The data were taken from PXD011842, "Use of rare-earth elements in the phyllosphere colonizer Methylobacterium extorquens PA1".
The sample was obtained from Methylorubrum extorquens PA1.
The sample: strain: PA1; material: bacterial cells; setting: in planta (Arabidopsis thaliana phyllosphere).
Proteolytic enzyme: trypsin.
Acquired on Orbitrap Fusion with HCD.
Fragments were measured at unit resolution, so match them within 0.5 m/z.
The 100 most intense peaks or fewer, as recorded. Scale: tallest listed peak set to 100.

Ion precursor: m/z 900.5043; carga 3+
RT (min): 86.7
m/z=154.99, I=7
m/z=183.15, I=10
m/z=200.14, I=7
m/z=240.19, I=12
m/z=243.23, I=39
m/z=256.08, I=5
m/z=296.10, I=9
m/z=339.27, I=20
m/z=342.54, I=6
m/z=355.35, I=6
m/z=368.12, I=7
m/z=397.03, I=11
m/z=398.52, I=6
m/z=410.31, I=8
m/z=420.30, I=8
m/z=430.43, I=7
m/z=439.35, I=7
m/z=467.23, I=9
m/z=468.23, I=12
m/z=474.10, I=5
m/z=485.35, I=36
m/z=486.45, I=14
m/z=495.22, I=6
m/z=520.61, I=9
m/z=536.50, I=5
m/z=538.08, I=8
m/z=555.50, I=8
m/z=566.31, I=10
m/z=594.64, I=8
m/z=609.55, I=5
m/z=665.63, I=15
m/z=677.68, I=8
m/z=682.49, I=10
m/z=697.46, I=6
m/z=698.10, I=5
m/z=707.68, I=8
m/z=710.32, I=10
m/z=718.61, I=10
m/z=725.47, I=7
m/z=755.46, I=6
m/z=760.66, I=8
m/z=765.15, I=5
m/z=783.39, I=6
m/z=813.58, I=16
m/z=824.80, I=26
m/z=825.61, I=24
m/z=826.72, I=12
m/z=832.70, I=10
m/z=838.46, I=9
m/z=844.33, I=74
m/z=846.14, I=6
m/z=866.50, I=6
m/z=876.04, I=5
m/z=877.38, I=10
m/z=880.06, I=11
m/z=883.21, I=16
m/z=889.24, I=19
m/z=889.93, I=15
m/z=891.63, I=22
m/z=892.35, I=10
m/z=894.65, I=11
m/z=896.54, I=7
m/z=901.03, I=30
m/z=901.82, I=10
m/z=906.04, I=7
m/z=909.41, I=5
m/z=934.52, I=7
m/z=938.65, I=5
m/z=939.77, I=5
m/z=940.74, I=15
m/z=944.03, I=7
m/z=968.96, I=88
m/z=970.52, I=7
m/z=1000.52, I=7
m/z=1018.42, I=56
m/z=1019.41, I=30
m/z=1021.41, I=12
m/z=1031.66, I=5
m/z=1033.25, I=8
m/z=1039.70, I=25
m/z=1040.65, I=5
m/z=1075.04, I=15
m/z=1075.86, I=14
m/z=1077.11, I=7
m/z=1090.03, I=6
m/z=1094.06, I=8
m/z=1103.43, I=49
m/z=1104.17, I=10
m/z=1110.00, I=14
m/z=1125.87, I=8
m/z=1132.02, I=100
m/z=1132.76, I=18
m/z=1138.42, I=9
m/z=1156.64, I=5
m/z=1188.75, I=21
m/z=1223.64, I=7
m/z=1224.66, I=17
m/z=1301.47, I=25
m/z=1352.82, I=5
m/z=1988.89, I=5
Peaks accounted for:
485.35	y4
243.23	y4^2
1039.70	y10
520.61	y10^2
876.04	y19^2
968.96	y22^2 +GGA
1018.42	y23^2 +V
1075.04	y24^2 +I
1103.43	y25^2 +G
1132.02	y26^2 +G
495.22	b6
665.63	b8 +GI
909.41	b23^2
1156.64	b28^2
468.23	y4-NH3
866.50	y8-NH3
760.66	y16-H2O^2
420.30	b5-H2O
200.14	a3
410.31	a5
467.23	y4-H2O or a6
894.65	prec-H2O^3
486.45	y4+i
1040.65	y10+i
Shortlist: {"VAGPIGGIVGGAVGGAVGGVN(deam)GVLGIDPGRR": "leaning"}